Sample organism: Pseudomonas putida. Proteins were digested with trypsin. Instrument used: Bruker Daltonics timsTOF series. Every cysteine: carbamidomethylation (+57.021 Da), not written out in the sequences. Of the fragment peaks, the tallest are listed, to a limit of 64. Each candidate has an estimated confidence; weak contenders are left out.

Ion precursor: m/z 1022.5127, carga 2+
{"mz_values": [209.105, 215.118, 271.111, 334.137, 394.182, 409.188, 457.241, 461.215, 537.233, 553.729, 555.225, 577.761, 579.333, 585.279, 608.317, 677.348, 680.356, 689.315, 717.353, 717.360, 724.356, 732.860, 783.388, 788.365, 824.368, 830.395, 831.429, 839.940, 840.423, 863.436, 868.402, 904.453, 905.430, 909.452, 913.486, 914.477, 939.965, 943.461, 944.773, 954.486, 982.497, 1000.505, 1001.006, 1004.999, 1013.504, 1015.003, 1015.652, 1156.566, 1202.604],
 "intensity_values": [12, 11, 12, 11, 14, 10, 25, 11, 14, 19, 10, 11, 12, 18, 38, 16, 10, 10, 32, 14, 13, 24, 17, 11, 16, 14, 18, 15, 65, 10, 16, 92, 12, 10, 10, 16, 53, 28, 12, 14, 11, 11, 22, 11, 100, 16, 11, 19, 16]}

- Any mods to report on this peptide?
  None.

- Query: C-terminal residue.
  F (phenylalanine).

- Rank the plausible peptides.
  HAQGTIAYTTSPVHTIEAF
Match probability: 99%

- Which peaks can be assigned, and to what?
  y6 = 717.360, y8 = 913.486, y9 = 1000.505, y11 = 1202.604, b2 = 209.105, b4 = 394.182, b6 = 608.317, b9 = 943.461, b14^2 = 732.860, b15^2 = 783.388, b16^2 = 839.940, b17^2 = 904.453, b18^2 = 939.965, y9-H2O = 982.497, y17-H2O^2 = 909.452, b14-NH3^2 = 724.356, b16-NH3^2 = 831.429, precursor-H2O^2 = 1013.504

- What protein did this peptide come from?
  Pyruvate carboxylase subunit B (HB13667_02840, A0A059V3Y5), residues 139 to 157 (other genes whose proteins hold it: 6).

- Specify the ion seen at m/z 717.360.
  What appears at m/z 717.360 is y6, namely the last 6 residues (HTIEAF), charge 1+.

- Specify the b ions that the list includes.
  b2, b4, b6, b9, b14, b15, b16, b17 and b18.

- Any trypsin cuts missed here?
  None.